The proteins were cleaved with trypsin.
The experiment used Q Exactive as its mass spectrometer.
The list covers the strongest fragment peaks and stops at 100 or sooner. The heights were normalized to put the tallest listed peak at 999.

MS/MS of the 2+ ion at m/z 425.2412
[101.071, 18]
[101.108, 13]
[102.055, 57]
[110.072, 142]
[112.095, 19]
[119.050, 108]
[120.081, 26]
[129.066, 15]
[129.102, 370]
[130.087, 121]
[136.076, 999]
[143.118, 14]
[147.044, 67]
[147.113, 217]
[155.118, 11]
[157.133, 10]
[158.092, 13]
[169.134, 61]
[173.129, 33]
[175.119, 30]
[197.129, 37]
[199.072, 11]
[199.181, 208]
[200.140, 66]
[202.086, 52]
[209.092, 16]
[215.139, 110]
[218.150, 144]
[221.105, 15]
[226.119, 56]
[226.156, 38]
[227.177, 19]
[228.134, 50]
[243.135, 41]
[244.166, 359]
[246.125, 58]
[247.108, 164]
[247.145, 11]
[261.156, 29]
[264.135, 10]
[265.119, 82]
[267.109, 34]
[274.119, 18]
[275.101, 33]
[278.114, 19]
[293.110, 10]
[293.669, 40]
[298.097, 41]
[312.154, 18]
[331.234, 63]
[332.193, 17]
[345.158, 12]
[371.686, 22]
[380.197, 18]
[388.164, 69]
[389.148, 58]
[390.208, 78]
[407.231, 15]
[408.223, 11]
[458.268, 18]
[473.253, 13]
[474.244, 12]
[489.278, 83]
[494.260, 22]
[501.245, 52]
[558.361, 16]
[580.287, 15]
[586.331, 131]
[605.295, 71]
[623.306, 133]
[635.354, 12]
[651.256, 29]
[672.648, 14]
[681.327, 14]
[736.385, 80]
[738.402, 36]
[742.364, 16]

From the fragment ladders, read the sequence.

The neutral mass of the precursor (m/z 425.2412, 2+) is 848.468 Da.

y ions: C-terminus first, starting mass water plus a proton (19.018):
y1 147.113: +128.095 = K
y2 244.166: +97.053 = P
y3 407.231: +163.065 = Y
y4 494.260: +87.029 = S
y5 623.306: +129.046 = E
y6 736.385: +113.079 = L/I
What is left from the last y ion to MH+: 113.09 = L/I

We match the spectrum to LLESYPK, calculated mass 848.464 Da. The masses do not tell L from I, so that choice is not read from the ladders.

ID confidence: 0.99
Annotation:
| m/z | ion |
|---|---|
| 136.076 | immonium Y |
| 129.102 | y1-H2O+ |
| 244.166 | y2+ |
| 147.113 | y1+ |
| 199.181 | a2+ |
| 623.306 | y5+ |
| 130.087 | y1-NH3+ |
| 215.139 | LE-CO internal |
| 736.385 | y6+ |
| 390.208 | y3-NH3+ |
| 605.295 | y5-H2O+ |
| 102.055 | immonium E |
| 243.135 | LE internal |
| 226.156 | y2-H2O+ |
| 494.260 | y4+ |
| 227.177 | b2+ |
| 312.154 | y5++ |
| 407.231 | y3+ |
| 101.108 | immonium K |